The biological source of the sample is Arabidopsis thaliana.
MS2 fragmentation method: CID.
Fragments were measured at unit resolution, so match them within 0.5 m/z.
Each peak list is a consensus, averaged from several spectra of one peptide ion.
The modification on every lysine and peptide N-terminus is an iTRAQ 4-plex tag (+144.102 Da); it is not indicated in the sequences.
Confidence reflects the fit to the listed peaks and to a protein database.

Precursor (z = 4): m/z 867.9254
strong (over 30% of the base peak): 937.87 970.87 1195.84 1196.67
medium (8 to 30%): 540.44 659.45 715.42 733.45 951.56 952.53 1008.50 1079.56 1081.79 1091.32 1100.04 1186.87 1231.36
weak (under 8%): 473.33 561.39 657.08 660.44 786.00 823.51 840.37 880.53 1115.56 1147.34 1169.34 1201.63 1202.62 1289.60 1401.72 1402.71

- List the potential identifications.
  GMVDSVFQAPMGTGTHHAVLSSYEYVSQGLR
Reliability: confident, 99%
Other contenders: none in contention

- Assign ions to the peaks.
  - 473.33: y4
- 659.45: y6
- 951.56: y8
- 1201.63: y10
- 1401.72: y12
- 1081.79: y20++
- 1147.34: y21++
- 1195.84: y22++
- 1231.36: y23++
- 733.45: b6
- 880.53: b7
- 1008.50: b8
- 1079.56: b9
- 540.44: b9++
- 657.08: b18+++
- 1091.32: b20++
- 937.87: b25+++
- 970.87: b26+++
- 1186.87: y22-H2O++
- 715.42: b6-H2O
- 1289.60: b11-H2O
- 1169.34: b22-H2O++
- 660.44: y6 M+1
- 952.53: y8 M+1
- 1202.62: y10 M+1
- 1402.71: y12 M+1